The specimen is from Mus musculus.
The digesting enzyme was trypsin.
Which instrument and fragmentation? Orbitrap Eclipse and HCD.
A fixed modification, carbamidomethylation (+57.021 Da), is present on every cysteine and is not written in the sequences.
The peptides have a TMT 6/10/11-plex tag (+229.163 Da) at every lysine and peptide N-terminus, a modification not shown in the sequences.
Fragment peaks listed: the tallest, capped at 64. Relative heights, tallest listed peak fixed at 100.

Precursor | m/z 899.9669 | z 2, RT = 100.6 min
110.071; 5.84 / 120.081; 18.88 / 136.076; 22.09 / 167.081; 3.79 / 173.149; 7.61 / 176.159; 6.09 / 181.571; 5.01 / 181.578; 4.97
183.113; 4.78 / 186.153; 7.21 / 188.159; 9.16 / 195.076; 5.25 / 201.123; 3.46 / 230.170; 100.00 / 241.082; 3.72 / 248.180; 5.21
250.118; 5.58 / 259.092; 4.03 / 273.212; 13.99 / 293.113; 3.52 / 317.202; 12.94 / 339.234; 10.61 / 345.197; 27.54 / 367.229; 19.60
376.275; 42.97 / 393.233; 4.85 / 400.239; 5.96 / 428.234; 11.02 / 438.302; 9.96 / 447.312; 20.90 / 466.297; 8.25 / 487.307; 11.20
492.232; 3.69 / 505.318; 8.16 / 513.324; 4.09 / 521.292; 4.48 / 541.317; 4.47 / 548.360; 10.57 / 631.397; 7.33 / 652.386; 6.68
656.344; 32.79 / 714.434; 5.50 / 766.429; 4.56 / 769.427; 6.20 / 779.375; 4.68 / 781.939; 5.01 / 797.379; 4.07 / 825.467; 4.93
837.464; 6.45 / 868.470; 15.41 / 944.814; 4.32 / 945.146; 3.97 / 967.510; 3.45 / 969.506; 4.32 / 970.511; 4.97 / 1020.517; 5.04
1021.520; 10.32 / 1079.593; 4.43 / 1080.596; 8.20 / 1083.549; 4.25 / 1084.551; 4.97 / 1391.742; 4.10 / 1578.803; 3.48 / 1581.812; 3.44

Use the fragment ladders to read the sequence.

Since the precursor at m/z 899.9669 has charge 2+, its neutral mass is 1797.919 Da.

y series, read from the C-terminus, beginning at water plus a proton (19.018):
y1 376.275: +357.257 = K(+229.16)
y2 505.318: +129.043 = E
y3 652.386: +147.068 = F
y4 766.429: +114.043 = N
y5 837.464: +71.035 = A
y7 1079.593: +242.129 = a gap that could be E + L/I
End of the y ladder to MH+: 719.33 = a gap, left open

b ladder as read from the N-terminus, with a proton (1.007) as the base:
b1 345.197: +344.190 = D with the terminal +229.16
b2 492.232: +147.035 = M(+15.99)

Joining the ladders at b 492.232 and y 1079.593: 228.11 = a gap that could be D + L/I, or E + V, or M + P

Combined: DM(+15.99){228.11}{242.129}ANFEK. These steps give only the mass of each gap.

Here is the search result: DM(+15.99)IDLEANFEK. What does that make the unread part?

Gap 228.11 -> ID (228.111)
Gap 242.129 -> LE (242.127)
The peptide's calculated mass is 1797.922 Da.

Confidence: very high
Interpreted peaks:
120.081  immonium F
230.170  whole tag
317.202  a1
345.197  b1
376.275  y1
428.234  b2-CH4SO
487.307  y2-H2O
492.232  b2
505.318  y2
541.317  b3-CH4SO
652.386  y3
656.344  b4-CH4SO
766.429  y4
769.427  b5-CH4SO
837.464  y5
969.506  b7-CH4SO
970.511  b7-CH4SO iso1
1079.593  y7
1083.549  b8-CH4SO
1084.551  b8-CH4SO iso1